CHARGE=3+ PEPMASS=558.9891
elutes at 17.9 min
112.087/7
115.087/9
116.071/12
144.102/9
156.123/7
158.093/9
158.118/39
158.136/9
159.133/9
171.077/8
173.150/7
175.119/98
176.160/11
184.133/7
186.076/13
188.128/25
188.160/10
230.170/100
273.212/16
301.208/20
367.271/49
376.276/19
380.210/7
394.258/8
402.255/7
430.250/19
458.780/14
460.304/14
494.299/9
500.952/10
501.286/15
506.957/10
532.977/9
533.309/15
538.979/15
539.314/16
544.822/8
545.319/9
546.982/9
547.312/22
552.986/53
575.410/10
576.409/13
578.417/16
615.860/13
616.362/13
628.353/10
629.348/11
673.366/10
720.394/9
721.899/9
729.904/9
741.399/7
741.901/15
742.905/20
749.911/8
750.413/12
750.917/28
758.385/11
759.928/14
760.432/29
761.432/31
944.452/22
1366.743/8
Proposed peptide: [+229.1629]-AK[+229.1629]EEAERLDR 95%
Modifications: a TMT 6/10/11-plex tag on the N-terminus and a TMT 6/10/11-plex tag on K2
Chemical formula: C65[13C]8H125N19[15N]2O23
Cleavages seen: 5 of 9
Protein match: Radixin (Rdx, P26043)
Residues: 382-391
Protein's organism: Mus musculus
Residues the ladder does not order: K2-E3, E6-D9
Ion assignments:
intact tag: 230.170
y1+: 175.119
precursor-H2O+++: 552.986
b1+: 301.208
a1+: 273.212
b4++: 458.780
b7-NH3++: 628.353
y1-NH3+: 158.093
b5++: 494.299
b3++: 394.258
y6++: 380.210
imm R-NH3: 112.087
y6-H2O+: 741.399

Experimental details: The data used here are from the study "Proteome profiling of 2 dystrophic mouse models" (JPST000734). Organism: Mus musculus. The sample: strain: C57BL/6 background; material: tibialis anterior muscle; health: mixed: healthy and Duchenne muscular dystrophy models; time: 80 weeks of age; multiplexed genotypes: wild type, mdx, mdx52 (3 mice each); fraction: IEF fraction 72. The protease used was trypsin. Acquisition: HCD on Q Exactive.